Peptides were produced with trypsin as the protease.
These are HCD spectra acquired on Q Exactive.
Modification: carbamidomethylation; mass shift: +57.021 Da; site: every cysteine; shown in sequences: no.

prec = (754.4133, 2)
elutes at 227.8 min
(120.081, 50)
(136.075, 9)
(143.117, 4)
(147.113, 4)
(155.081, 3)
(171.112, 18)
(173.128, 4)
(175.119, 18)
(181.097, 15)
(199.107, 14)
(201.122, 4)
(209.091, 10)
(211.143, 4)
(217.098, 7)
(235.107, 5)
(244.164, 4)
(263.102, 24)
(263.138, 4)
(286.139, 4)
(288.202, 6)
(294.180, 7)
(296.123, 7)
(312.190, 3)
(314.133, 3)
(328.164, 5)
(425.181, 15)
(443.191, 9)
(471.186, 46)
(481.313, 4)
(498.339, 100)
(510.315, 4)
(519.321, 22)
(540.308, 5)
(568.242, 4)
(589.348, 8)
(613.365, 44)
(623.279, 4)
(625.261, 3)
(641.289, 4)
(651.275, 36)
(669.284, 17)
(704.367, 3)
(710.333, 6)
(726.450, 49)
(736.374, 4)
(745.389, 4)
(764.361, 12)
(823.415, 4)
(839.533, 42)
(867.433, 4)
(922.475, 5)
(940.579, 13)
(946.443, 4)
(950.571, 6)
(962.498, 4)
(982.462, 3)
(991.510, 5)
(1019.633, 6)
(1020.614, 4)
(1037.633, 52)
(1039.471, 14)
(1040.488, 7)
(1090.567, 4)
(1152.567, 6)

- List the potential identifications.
  [Gln->pyro-Glu]-QPFDPTLIDPLLR, very strong, 99%

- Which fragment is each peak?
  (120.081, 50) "immonium F"
(136.075, 9) "?"
(143.117, 4) "?"
(147.113, 4) "?"
(155.081, 3) "?"
(171.112, 18) "internal-PT-CO"
(173.128, 4) "?"
(175.119, 18) "y1"
(181.097, 15) "a2"
(199.107, 14) "internal-PT"
(201.122, 4) "?"
(209.091, 10) "b2"
(211.143, 4) "internal-PL"
(217.098, 7) "?"
(235.107, 5) "internal-FD-CO"
(244.164, 4) "?"
(263.102, 24) "internal-FD"
(263.138, 4) "?"
(286.139, 4) "?"
(288.202, 6) "y2"
(294.180, 7) "internal-PTL-H2O"
(296.123, 7) "internal-DPT-H2O"
(312.190, 3) "internal-PTL"
(314.133, 3) "internal-DPT"
(328.164, 5) "a3"
(425.181, 15) "?"
(443.191, 9) "a4"
(471.186, 46) "b4"
(481.313, 4) "y4-NH3"
(498.339, 100) "y4"
(510.315, 4) "y9-H2O++"
(519.321, 22) "y9++"
(540.308, 5) "?"
(568.242, 4) "b5"
(589.348, 8) "?"
(613.365, 44) "y5"
(623.279, 4) "?"
(625.261, 3) "?"
(641.289, 4) "a6"
(651.275, 36) "b6-H2O"
(669.284, 17) "b6"
(704.367, 3) "?"
(710.333, 6) "?"
(726.450, 49) "y6"
(736.374, 4) "?"
(745.389, 4) "?"
(764.361, 12) "b7-H2O"
(823.415, 4) "?"
(839.533, 42) "y7"
(867.433, 4) "?"
(922.475, 5) "?"
(940.579, 13) "y8"
(946.443, 4) "?"
(950.571, 6) "?"
(962.498, 4) "?"
(982.462, 3) "?"
(991.510, 5) "?"
(1019.633, 6) "?"
(1020.614, 4) "y9-NH3"
(1037.633, 52) "y9"
(1039.471, 14) "?"
(1040.488, 7) "?"
(1090.567, 4) "?"
(1152.567, 6) "?"

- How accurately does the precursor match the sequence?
  We calculate m/z 754.4114, so the error is +2.5 ppm.

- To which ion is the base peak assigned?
  Identity of m/z 498.339: y4 - the last 4 residues (PLLR), charge 1+.